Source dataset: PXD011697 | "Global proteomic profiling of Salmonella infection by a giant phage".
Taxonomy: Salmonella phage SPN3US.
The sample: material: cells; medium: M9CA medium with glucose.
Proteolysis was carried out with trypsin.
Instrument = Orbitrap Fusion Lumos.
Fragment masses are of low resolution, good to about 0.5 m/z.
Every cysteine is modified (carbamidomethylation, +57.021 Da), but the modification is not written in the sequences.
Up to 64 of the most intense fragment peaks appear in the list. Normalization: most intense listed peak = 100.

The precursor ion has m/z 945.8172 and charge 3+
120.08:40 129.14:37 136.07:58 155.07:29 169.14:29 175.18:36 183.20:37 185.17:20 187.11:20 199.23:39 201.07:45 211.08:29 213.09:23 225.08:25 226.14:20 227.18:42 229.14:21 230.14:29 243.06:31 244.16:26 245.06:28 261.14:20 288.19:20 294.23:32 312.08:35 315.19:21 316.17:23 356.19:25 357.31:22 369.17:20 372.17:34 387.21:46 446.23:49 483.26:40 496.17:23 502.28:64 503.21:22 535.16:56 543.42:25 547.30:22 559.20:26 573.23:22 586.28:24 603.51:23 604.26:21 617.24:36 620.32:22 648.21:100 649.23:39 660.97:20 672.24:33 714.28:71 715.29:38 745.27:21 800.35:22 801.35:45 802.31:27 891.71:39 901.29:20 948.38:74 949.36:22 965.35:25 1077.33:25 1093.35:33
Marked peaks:
* 175.18 = y1
* 288.19 = y2
* 387.21 = y3
* 502.28 = y4
* 617.24 = y5
* 714.28 = y6
* 801.35 = y7
* 948.38 = y8
* 1077.33 = y9
* 225.08 = b2
* 372.17 = b3
* 535.16 = b4
* 648.21 = b5
* 745.27 = b6
* 965.35 = b8
* 483.26 = b8++
* 1093.35 = b9
* 547.30 = b9++
* 369.17 = y3-H2O
* 120.08 = Imm-F
* 136.07 = Imm-Y
* 503.21 = y4 13C
* 649.23 = b5 13C
* 715.29 = y6 13C
* 949.36 = y8 13C
Rank 1: SHFYIPGYQLLAGPLTEFSPN[Deamidated]DVLR
Probability correct: 98%
Precursor mass error: +0.6 ppm
Share of listed intensity explained: 48%
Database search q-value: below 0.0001
Protein: Uncharacterized protein (SPN3US_0013, G5DEA6)
Location: 5-29
Taxon: Salmonella phage
Observed mass: 2834.430 Da